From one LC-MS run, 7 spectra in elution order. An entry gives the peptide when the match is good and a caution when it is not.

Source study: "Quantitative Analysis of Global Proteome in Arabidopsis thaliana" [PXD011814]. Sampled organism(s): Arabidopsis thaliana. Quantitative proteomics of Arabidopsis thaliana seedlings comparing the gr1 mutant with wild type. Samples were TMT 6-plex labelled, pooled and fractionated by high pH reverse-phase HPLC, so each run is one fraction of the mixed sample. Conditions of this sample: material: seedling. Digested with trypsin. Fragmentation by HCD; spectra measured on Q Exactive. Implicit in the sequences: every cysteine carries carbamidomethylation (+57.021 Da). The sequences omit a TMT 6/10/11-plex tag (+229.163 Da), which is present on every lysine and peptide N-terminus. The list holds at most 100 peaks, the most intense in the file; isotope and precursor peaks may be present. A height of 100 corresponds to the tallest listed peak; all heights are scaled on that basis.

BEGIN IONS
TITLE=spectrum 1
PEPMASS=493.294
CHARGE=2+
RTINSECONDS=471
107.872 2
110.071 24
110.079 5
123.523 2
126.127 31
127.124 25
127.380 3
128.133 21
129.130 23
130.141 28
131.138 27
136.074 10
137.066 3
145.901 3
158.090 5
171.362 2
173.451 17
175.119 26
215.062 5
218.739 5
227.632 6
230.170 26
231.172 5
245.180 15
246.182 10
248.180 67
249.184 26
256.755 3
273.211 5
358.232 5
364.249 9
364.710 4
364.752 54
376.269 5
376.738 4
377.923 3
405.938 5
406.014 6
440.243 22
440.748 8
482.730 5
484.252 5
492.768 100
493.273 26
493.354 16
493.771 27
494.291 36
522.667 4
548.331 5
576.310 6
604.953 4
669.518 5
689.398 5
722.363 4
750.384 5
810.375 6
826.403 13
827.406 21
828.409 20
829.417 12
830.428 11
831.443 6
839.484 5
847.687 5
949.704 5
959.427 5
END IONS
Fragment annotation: none made
Ranked matches: unidentified

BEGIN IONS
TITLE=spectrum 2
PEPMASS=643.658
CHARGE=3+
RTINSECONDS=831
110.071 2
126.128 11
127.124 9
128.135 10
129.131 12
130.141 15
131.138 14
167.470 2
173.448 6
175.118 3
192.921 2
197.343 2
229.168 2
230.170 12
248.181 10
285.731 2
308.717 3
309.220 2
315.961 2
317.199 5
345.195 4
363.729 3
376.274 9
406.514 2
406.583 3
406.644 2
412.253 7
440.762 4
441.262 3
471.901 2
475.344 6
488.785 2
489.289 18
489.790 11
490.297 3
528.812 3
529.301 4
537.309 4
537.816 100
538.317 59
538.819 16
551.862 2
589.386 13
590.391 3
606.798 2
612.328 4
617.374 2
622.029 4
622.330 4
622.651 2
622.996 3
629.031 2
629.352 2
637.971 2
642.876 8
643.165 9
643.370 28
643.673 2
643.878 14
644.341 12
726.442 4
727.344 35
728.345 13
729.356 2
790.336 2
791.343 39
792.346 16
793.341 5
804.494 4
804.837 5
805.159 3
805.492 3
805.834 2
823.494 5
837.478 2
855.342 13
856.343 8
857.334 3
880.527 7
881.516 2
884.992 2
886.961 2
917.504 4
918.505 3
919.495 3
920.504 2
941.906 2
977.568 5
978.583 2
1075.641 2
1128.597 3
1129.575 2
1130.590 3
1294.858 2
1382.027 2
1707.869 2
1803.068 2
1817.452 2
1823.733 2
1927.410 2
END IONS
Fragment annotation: 376.27 -> y1+, 475.34 -> y2+, 589.39 -> y3+, 726.44 -> y4+, 363.73 -> y4++, 823.49 -> y5+, 412.25 -> y5++, 880.53 -> y6+, 440.76 -> y6++, 977.57 -> y7+, 489.29 -> y7++, 537.82 -> y8++, 345.20 -> b1+, 855.34 -> b5+, 529.30 -> y8-NH3++, 791.34 -> b5-CH4SO+, 317.20 -> a1+, 110.07 -> imm(H), 230.17 -> cleaved tag, 126.13 -> reporter ion, 127.12 -> reporter ion, 128.14 -> reporter ion, 129.13 -> reporter ion, 130.14 -> reporter ion, 131.14 -> reporter ion, 441.26 -> y6++ 13C, 489.79 -> y7++ 13C, 538.32 -> y8++ 13C, 538.82 -> y8++ 13C2, 590.39 -> y3+ 13C, 792.35 -> b5-CH4SO+ 13C, 856.34 -> b5+ 13C
Ranked matches:
1. DM[+15.9949]TM[+15.9949]DPPGPHNVK, very strong, 99%
Molecular formula: C76[13C]8H135N19[15N]2O26S2
Calculated mass: 1927.9538 Da
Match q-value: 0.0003

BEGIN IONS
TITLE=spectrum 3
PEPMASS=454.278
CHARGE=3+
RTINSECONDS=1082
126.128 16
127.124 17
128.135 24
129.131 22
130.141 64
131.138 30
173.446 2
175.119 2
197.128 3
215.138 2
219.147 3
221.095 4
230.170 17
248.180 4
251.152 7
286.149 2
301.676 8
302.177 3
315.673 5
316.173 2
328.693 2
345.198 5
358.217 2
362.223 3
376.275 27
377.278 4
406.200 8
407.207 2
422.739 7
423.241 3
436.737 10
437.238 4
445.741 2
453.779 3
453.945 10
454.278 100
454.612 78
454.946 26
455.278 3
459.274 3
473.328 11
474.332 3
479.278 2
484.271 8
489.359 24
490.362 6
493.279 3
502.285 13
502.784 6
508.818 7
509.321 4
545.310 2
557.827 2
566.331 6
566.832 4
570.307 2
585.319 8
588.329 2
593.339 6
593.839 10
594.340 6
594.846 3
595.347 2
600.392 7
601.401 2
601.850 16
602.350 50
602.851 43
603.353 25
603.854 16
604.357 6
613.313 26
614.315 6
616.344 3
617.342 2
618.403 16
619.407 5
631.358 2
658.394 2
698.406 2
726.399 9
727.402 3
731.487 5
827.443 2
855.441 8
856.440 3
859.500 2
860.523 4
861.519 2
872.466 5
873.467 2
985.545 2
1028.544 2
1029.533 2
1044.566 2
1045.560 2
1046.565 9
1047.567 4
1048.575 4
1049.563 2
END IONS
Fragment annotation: 376.28 -> y1+, 489.36 -> y2+, 618.40 -> y3+, 731.49 -> y4+, 860.52 -> y5+, 508.82 -> y6++, 345.20 -> b1+, 251.15 -> b2++, 315.67 -> b3++, 872.47 -> b5+, 436.74 -> b5++, 985.55 -> b6+, 493.28 -> b6++, 600.39 -> y3-H2O+, 484.27 -> b2-NH3+, 613.31 -> b3-NH3+, 726.40 -> b4-NH3+, 855.44 -> b5-NH3+, 602.35 -> a3+, 454.28 -> precursor+++, 286.15 -> int. RE, 230.17 -> cleaved tag, 126.13 -> reporter ion, 127.12 -> reporter ion, 128.14 -> reporter ion, 129.13 -> reporter ion, 130.14 -> reporter ion, 131.14 -> reporter ion, 316.17 -> b3++ 13C, 377.28 -> y1+ 13C, 437.24 -> b5++ 13C, 454.61 -> precursor+++ 13C, 454.95 -> precursor+++ 13C2, 455.28 -> precursor+++ 13C3, 490.36 -> y2+ 13C, 509.32 -> y6++ 13C, 603.35 -> a3+ 13C, 604.36 -> a3+ 13C2, 614.32 -> b3-NH3+ 13C, 619.41 -> y3+ 13C, 727.40 -> b4-NH3+ 13C, 856.44 -> b5-NH3+ 13C, 861.52 -> y5+ 13C, 873.47 -> b5+ 13C
Ranked matches:
1. DREIELK, very strong, 99%
Molecular formula: C54[13C]8H107N13[15N]2O18
Calculated mass: 1359.8128 Da
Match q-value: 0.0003

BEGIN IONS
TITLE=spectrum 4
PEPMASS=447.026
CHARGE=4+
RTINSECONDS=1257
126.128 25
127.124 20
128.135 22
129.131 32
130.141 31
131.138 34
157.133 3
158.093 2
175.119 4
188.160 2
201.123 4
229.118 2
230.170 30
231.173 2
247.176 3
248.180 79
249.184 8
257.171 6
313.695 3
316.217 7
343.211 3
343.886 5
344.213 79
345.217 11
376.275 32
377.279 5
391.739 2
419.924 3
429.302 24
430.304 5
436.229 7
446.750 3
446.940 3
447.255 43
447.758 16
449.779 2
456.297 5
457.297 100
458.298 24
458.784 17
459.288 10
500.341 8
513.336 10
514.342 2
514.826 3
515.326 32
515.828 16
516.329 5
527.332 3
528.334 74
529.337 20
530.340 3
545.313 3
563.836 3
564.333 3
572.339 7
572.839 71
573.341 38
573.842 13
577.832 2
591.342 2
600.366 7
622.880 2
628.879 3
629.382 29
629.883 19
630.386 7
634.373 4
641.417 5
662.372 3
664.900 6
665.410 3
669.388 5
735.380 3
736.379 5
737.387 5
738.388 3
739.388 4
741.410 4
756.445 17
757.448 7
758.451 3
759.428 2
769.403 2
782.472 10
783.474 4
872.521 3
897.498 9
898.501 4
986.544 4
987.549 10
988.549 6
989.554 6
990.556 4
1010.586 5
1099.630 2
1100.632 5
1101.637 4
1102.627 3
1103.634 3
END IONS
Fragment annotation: none made
Ranked matches: no confident match

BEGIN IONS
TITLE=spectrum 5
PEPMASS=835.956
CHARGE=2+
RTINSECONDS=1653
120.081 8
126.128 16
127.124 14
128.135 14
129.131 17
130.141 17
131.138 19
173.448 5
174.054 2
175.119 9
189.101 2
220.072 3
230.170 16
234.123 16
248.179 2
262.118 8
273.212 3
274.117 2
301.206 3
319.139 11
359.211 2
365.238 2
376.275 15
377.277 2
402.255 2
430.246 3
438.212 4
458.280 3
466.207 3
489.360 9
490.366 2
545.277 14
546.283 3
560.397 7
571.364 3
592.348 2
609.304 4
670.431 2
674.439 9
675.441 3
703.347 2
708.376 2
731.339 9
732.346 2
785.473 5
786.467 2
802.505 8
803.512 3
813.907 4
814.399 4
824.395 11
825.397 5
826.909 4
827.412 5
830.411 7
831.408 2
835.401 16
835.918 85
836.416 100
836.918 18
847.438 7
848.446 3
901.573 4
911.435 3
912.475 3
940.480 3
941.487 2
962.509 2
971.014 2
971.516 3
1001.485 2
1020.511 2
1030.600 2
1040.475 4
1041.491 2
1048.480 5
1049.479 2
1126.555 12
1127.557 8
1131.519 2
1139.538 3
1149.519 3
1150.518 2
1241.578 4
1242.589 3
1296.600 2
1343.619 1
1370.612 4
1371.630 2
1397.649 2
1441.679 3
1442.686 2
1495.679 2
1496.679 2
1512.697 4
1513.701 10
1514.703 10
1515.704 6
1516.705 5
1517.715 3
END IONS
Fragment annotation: 376.28 -> y1+, 592.35 -> y3+, 1001.49 -> y6+, 359.21 -> b1+, 458.28 -> b2+, 571.36 -> b3+, 670.43 -> b4+, 230.17 -> cleaved tag, 126.13 -> reporter ion, 127.12 -> reporter ion, 128.14 -> reporter ion, 129.13 -> reporter ion, 130.14 -> reporter ion, 131.14 -> reporter ion, 377.28 -> y1+ 13C
Ranked matches:
1. EVIVYMDESK, strong, 90%
Molecular formula: C69[13C]8H125N13[15N]2O23S
Calculated mass: 1669.9003 Da
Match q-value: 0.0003

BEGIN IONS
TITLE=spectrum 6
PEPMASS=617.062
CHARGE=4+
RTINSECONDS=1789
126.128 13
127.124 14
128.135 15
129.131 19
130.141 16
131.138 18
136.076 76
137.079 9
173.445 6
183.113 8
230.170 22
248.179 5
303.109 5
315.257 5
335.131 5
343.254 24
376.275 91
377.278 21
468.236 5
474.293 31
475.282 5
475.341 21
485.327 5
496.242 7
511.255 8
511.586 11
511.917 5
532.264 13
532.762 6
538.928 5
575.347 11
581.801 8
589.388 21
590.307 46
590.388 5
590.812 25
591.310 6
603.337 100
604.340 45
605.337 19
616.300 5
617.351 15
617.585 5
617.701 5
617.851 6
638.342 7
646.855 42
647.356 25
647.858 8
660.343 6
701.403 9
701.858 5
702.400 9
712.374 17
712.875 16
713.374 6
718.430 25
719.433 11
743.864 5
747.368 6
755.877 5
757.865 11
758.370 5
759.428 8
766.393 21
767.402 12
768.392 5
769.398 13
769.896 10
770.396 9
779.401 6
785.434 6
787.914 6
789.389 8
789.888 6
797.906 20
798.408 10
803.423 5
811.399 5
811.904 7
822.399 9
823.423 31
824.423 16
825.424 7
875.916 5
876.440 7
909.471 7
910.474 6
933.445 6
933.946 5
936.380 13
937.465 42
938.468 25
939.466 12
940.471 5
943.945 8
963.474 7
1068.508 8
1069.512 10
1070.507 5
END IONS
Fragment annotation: none made
Ranked matches: unidentified

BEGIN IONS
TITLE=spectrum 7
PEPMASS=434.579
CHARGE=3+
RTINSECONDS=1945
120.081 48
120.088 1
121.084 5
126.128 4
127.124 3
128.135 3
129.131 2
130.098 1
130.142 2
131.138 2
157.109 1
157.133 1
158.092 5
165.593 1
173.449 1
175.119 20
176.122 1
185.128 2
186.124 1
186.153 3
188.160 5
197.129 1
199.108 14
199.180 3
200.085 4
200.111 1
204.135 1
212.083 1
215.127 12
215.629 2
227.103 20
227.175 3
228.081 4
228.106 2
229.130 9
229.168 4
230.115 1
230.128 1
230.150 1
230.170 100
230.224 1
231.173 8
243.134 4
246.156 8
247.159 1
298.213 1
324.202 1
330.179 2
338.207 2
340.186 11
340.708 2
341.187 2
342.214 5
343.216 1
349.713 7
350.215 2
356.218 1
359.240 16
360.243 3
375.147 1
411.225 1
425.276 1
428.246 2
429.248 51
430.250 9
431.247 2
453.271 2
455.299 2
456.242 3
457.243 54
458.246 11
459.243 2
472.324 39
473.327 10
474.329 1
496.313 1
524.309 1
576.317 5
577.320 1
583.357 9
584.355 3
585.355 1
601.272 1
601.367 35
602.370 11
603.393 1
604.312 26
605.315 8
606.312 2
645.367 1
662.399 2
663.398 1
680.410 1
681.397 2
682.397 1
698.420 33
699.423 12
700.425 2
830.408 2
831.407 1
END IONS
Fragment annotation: none made
Ranked matches: unknown